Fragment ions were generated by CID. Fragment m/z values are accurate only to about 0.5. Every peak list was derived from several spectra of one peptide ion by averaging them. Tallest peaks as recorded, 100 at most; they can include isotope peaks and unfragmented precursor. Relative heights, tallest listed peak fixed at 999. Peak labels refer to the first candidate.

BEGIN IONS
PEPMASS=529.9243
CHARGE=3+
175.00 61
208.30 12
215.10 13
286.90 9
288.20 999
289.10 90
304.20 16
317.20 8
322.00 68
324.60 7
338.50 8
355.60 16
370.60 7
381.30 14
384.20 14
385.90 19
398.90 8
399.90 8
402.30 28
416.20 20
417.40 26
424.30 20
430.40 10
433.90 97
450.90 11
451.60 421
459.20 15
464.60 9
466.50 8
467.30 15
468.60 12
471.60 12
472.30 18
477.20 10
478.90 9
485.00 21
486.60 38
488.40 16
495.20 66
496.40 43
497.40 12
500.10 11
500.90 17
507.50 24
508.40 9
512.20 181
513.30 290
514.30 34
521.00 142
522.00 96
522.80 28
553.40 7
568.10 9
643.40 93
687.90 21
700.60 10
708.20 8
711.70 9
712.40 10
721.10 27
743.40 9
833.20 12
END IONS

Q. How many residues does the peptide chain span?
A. Number of residues: 13.

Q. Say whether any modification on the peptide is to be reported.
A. None.

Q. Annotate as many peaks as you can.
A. 175.00 = y1 | 288.20 = y2 | 417.40 = y3 | 643.40 = y5 | 451.60 = y7(2+) | 721.10 = y12(2+)

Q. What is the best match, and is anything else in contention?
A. FSHNEAMKPEEIR
Posterior probability: 98%
Other possibilities: n/a

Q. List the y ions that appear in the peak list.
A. y1, y2, y3, y5, y7 and y12.

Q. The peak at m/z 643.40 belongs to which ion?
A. You are looking at y5 at m/z 643.40, which corresponds to the last 5 residues (PEEIR), charge 1+.

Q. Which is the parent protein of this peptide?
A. Alanine--tRNA ligase (alaS, P00957), residues 598 to 610.

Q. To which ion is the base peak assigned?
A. Ion: y2. m/z: 288.20. Corresponds to the last 2 residues (IR), charge 1+.